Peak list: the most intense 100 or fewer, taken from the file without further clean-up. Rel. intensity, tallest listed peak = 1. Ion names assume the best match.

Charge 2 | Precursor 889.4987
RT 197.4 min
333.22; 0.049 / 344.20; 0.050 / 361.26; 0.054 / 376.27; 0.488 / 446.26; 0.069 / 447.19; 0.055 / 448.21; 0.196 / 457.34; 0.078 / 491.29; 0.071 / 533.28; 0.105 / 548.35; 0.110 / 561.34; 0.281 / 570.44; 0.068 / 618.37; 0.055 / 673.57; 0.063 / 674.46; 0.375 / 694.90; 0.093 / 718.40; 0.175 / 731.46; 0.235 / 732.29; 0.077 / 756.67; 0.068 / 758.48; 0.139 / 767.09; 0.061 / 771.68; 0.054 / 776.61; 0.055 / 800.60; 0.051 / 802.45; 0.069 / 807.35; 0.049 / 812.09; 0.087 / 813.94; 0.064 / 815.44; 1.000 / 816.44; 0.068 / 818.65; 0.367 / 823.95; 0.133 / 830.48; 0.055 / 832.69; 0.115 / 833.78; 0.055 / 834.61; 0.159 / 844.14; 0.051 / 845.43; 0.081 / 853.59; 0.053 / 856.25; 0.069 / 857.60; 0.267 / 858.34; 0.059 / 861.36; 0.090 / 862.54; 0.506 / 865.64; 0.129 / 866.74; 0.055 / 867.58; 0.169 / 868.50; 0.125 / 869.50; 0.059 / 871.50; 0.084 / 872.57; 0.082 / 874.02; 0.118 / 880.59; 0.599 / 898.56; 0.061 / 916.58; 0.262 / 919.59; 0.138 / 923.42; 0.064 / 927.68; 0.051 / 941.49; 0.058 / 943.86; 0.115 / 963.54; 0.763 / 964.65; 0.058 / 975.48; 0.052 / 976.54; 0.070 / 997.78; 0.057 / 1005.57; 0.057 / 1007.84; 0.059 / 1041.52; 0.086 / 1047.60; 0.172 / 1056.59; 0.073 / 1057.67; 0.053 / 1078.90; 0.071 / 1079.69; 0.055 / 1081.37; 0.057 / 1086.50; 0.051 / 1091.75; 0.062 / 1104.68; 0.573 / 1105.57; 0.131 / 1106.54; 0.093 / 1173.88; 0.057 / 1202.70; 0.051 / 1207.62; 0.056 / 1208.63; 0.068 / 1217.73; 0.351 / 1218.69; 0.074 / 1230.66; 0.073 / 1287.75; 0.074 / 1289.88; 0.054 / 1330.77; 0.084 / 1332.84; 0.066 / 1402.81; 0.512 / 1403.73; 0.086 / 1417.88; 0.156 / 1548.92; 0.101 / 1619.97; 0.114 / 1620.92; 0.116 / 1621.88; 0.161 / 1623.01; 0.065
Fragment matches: 376.27 y1 +K[TMT6plex] | 491.29 y2 +D | 548.35 y3 +G | 718.40 y5 +GL | 815.44 y6 +P | 916.58 y7 +T | 1047.60 y8 +M | 1104.68 y9 +G | 1217.73 y10 +L | 1330.77 y11 +I | 1417.88 y12 +S | 361.26 b1 +[TMT6plex]-M | 448.21 b2 +S | 561.34 b3 +I | 674.46 b4 +L | 731.46 b5 +G | 862.54 b6 +M | 963.54 b7 +T | 1230.66 b10 +PGL | 1287.75 b11 +G | 1402.81 b12 +D | 898.56 y7-H2O | 333.22 a1 | 533.28 a3 | 1202.70 a10 | 880.59 prec-H2O++ | 732.29 b5 isotope | 816.44 y6 isotope | 964.65 b7 isotope | 1105.57 y9 isotope | 1218.69 y10 isotope | 1403.73 b12 isotope
Sequence: [TMT6plex]-MSILGMTPGLGDK[TMT6plex] [very high, 99%]
Mods: a TMT 6/10/11-plex tag on the N-terminus and a TMT 6/10/11-plex tag on K13; Intensity explained: 58%; Bond coverage: 11 of 12; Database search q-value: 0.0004; Termini: one end was not made by the enzyme; Residues whose order the peaks leave open: G9-L10

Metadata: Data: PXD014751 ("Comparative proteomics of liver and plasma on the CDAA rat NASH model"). Sample origin: Rattus norvegicus. Experimental condition: strain: Han Wistar (RjHan:WI); time: 12 weeks on diet; diet: CDAA and CSAA animals mixed in one TMT plex. Enzymatic digestion was performed using trypsin. The instrument was Orbitrap Fusion Lumos, and the fragmentation method was CID. Fragment tolerance: 0.5 m/z.